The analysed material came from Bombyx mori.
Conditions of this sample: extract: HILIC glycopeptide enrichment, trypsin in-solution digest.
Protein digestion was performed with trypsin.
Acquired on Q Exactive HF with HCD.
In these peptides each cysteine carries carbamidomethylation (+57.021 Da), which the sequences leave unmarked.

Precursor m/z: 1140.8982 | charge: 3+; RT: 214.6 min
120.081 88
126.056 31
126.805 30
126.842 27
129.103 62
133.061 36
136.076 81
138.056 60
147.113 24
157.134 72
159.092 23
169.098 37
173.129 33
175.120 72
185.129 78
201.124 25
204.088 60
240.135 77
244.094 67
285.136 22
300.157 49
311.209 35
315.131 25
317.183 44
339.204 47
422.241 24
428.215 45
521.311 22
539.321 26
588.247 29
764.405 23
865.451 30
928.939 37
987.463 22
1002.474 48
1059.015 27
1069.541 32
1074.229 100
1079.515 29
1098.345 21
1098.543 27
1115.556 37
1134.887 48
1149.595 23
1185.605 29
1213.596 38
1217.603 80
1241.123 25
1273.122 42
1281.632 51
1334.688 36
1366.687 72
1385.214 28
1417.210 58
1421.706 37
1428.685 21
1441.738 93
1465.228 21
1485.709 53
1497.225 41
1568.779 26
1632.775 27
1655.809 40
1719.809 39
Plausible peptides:
1. LADQCTGLQGFLIFHSFGGGTGSGFTSLLM(ox)ER, 0.99
Formula: C151H230N40O47S2; Calculated monoisotopic mass: 3419.6278 Da; Share of listed intensity explained: 64%; Cleavages seen: 20 of 31; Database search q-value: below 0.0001
Peaks accounted for: {"F immonium": 120.081, "a2": 157.134, "internal SL-28": 173.129, "y1": 175.120, "b2": 185.129, "internal SL": 201.124, "internal DQ": 244.094, "internal FH": 285.136, "b3": 300.157, "internal ADQ": 315.131, "b4": 428.215, "internal FLIF": 521.311, "b5": 588.247, "y6": 764.405, "y7": 865.451, "y18^2": 928.939, "b9": 987.463, "y19^2": 1002.474, "y20^2": 1059.015, "y9": 1069.541, "y30^3": 1079.515, "y21^2": 1115.556, "prec-18^3": 1134.887, "y11-64": 1149.595, "y23-64^2": 1185.605, "y11": 1213.596, "y23^2": 1217.603, "y24-17^2": 1273.122, "y24^2": 1281.632, "y26-64^2": 1334.688, "y26^2": 1366.687, "y27-64^2": 1385.214, "y27^2": 1417.210, "y15-64": 1421.706, "y14": 1428.685, "y28-64^2": 1465.228, "y15": 1485.709, "y28^2": 1497.225, "y16-64": 1568.779, "y16": 1632.775, "y17-64": 1655.809, "y17": 1719.809}